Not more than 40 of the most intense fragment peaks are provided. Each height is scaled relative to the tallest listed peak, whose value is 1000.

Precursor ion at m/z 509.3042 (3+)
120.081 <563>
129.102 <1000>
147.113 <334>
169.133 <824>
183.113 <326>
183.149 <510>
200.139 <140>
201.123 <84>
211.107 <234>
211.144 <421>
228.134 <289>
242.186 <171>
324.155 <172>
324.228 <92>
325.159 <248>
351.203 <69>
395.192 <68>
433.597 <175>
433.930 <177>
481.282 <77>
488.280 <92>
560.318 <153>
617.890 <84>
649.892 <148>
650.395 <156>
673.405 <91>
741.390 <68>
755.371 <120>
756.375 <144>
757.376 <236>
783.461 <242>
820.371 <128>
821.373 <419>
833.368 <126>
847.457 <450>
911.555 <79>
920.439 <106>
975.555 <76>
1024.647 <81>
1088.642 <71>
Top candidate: LNPIIKPLM(ox)ETIK - 90%
Chemical formula: C70H124N16O19S | Monoisotopic mass: 1524.8949 Da | Matched intensity: 44% | Cleavages seen: 5 of 12 | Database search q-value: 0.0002 | Source protein: TATA-binding protein-associated factor 172 (BTAF1, O14981) | Location: 874-886 | Protein's organism: Homo sapiens | Measured neutral mass: 1524.891 Da | Stretches of unproven order: L1-N2, P3-I4, P7-I12
Annotated peaks:
120.081 <563> = n/a
129.102 <1000> = y1-H2O
147.113 <334> = y1
169.133 <824> = n/a
183.113 <326> = n/a
183.149 <510> = n/a
200.139 <140> = a2
201.123 <84> = n/a
211.107 <234> = b2-NH3
211.144 <421> = n/a
228.134 <289> = b2
242.186 <171> = y2-H2O
324.155 <172> = n/a
324.228 <92> = internal PII
325.159 <248> = n/a
351.203 <69> = n/a
395.192 <68> = n/a
433.597 <175> = y11 3+
433.930 <177> = y11 3+ isotope
481.282 <77> = n/a
488.280 <92> = y8 2+
560.318 <153> = n/a
617.890 <84> = y11-CH4SO 2+
649.892 <148> = y11 2+
650.395 <156> = y11 2+ isotope
673.405 <91> = n/a
741.390 <68> = n/a
755.371 <120> = n/a
756.375 <144> = n/a
757.376 <236> = n/a
783.461 <242> = y7-CH4SO
820.371 <128> = n/a
821.373 <419> = n/a
833.368 <126> = n/a
847.457 <450> = y7
911.555 <79> = y8-CH4SO
920.439 <106> = n/a
975.555 <76> = y8
1024.647 <81> = n/a
1088.642 <71> = y9

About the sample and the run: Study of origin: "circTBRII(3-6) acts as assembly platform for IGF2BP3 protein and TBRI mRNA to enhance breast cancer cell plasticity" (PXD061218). Biological source: Homo sapiens. Recorded for this sample: strain: MDA-MB-231; material: cell lysate; extract: RNA pull-down with biotinylated antisense probe, on-bead tryptic digest. Proteins were subjected to digestion with trypsin. Instrument: Orbitrap Exploris 480, HCD.